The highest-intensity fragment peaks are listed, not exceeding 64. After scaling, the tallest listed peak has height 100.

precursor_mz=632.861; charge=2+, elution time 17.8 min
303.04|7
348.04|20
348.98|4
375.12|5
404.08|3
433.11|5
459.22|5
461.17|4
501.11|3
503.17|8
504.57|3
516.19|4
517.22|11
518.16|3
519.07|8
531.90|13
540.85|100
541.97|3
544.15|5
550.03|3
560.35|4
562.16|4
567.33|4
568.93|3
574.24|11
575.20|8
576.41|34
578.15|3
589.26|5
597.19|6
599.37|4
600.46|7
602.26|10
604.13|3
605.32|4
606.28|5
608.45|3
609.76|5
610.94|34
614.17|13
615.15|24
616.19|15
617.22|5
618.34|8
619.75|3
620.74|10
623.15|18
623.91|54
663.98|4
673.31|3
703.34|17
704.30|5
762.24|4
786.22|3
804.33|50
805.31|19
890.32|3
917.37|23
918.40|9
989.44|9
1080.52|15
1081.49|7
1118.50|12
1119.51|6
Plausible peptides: {"IAYLTEAKVEK": 0.99}
Elemental formula: C58H97N13O18; Theoretical neutral mass: 1263.7075 Da; From protein: Cholera enterotoxin subunit B (ctxB, P01556); Location: 95-105; Taxon: Vibrio cholerae; Precursor neutral mass: 1263.707 Da; Stretches of unproven order: none
Peak identities:
| m/z | ion |
|---|---|
| 348.04 | b3+ |
| 375.12 | y3+ |
| 433.11 | a4+ |
| 459.22 | y8++ |
| 461.17 | b4+ |
| 503.17 | y4+ |
| 531.90 | y9-H2O++ |
| 540.85 | y9++ |
| 544.15 | b5-H2O+ |
| 562.16 | b5+ |
| 574.24 | y5+ |
| 576.41 | y10++ |
| 623.91 | prec-H2O++ |
| 673.31 | b6-H2O+ |
| 703.34 | y6+ |
| 704.30 | y6+ M+1 |
| 762.24 | b7+ |
| 804.33 | y7+ |
| 805.31 | y7+ M+1 |
| 890.32 | b8+ |
| 917.37 | y8+ |
| 918.40 | y8+ M+1 |
| 989.44 | b9+ |
| 1080.52 | y9+ |
| 1081.49 | y9+ M+1 |
| 1118.50 | b10+ |
| 1119.51 | b10+ M+1 |

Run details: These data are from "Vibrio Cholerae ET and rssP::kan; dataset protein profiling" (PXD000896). Organism of origin: Vibrio cholerae. The study asks how the rhomboid-like protease rhombosortase (RssP) affects the release of GlyGly-CTERM proteins such as the serine protease VesB by Vibrio cholerae. Culture supernatants of wild type and an rssP::kan insertion mutant grown in LB were pooled from three experiments, separated by SDS-PAGE into ten gel segments and compared by spectral counting. Recorded for this sample: strain: N16961 (El Tor O1); material: culture supernatant; genotype: rssP::kan (rhombosortase VC1981 insertion mutant); medium: LB broth; fraction: gel segment 10. Proteins were subjected to digestion with trypsin. Recorded on LTQ Orbitrap Velos. MS2 resolution: low (0.5 m/z tolerance).